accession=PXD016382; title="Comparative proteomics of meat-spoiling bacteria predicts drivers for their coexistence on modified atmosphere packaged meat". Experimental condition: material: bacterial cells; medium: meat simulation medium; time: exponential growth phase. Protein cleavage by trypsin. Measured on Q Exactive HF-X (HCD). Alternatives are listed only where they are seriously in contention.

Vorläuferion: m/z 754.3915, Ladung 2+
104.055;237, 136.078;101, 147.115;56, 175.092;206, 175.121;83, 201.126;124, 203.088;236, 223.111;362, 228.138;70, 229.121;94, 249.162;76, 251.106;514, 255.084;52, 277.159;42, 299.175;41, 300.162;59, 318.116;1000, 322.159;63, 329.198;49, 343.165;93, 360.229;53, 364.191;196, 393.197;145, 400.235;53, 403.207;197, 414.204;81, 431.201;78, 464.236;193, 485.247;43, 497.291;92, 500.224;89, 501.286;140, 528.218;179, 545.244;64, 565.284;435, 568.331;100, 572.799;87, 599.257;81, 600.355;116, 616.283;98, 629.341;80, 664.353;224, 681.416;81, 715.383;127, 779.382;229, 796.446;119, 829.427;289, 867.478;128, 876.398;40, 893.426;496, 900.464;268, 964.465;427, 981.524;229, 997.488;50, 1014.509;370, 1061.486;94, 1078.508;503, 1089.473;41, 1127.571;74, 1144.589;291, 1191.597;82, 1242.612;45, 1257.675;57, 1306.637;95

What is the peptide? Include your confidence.
SYIYNADIAHNVK
Est. probability: 99%

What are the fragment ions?
136.078 Imm-Y | 147.115 y1 | 223.111 a2 | 251.106 b2 | 300.162 int(ADI) | 360.229 y3 | 364.191 b3 | 414.204 int(NADI) | 497.291 y4 | 568.331 y5 | 572.799 y10++ | 629.341 y11++ | 681.416 y6 | 796.446 y7 | 867.478 y8 | 981.524 y9 | 1127.571 y10-NH3 | 1144.589 y10 | 1257.675 y11
Probably mixed in: MADLNANDVTAAM[Oxidation]R, charge 2, m/z 754.85; its peaks: 175.121 y1 | 203.088 b2 | 318.116 b3 | 322.159 y2 | 393.197 y3 | 431.201 b4 | 464.236 y4 | 545.244 b5 | 565.284 y5 | 616.283 b6 | 664.353 y6 | 779.382 y7 | 893.426 y8 | 964.465 y9 | 1078.508 y10 | 1191.597 y11